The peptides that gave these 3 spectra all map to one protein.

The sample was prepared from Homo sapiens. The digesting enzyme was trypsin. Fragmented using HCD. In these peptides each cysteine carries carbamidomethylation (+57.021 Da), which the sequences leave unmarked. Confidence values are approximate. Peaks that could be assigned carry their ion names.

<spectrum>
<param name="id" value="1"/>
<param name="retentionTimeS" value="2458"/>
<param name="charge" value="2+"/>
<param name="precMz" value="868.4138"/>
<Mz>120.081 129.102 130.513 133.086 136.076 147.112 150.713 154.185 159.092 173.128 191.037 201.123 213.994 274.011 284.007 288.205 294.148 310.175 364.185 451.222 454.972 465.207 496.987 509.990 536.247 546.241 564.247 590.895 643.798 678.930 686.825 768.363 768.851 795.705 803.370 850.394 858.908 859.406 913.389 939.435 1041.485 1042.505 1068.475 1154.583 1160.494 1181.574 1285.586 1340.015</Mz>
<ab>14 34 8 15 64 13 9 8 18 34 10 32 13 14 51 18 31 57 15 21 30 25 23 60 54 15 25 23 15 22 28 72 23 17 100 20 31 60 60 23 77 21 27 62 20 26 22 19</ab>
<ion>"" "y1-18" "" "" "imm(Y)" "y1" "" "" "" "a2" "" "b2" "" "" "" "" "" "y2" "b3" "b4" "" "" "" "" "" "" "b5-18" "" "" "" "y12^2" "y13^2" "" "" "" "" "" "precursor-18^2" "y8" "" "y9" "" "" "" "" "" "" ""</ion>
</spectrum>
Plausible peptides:
1. SLYSMIKNDTSGEYK: 0.99

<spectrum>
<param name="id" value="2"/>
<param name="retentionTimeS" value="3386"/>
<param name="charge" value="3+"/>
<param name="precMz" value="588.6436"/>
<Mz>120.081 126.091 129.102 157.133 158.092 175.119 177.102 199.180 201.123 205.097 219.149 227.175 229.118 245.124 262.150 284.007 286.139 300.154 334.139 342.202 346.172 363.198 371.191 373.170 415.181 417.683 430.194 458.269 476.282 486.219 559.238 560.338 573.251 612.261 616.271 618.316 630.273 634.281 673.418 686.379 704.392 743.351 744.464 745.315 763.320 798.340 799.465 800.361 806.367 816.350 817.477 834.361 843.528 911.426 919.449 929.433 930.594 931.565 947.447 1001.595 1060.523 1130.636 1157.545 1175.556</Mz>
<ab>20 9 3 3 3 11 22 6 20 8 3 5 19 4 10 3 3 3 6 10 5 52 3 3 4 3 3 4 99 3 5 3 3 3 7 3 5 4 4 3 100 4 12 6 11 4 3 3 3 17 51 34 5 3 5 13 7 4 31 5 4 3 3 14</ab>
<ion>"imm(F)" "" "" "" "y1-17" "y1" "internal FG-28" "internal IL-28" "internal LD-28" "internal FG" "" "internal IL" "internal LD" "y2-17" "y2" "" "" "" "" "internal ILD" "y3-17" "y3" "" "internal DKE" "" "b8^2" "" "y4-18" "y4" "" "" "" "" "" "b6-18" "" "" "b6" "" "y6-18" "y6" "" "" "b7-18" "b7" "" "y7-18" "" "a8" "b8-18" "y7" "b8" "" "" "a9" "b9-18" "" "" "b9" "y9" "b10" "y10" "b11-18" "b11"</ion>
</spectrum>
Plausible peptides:
1. [Acetyl]-GFGSDKEAILDIITSR: 0.98

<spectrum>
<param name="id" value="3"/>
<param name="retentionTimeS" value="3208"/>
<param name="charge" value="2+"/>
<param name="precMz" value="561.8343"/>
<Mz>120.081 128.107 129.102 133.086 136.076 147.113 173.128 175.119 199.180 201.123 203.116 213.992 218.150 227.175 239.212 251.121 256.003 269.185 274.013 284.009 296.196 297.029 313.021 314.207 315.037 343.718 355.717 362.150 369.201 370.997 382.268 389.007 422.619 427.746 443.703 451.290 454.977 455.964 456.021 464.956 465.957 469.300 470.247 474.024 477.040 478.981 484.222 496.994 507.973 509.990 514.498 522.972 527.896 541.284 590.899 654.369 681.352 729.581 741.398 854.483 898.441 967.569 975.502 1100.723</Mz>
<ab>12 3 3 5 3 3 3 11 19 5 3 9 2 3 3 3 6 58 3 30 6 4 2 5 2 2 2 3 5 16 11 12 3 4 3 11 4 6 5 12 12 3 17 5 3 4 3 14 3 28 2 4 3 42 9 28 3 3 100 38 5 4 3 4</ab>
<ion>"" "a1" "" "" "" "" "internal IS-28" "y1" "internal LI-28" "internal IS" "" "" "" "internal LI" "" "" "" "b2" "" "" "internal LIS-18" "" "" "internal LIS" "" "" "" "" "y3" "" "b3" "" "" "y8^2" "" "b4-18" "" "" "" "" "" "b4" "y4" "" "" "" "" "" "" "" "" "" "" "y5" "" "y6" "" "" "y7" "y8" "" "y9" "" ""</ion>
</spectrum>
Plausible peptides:
1. [Acetyl]-ILISLATGHR: 0.99

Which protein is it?
Annexin A6 (ANXA6, P08133).

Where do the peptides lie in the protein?
GFGSDKEAILDIITSR (35-50), SLYSMIKNDTSGEYK (300-314), ILISLATGHR (500-509).

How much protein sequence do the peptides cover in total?
They cover 41 of 673 residues (6%).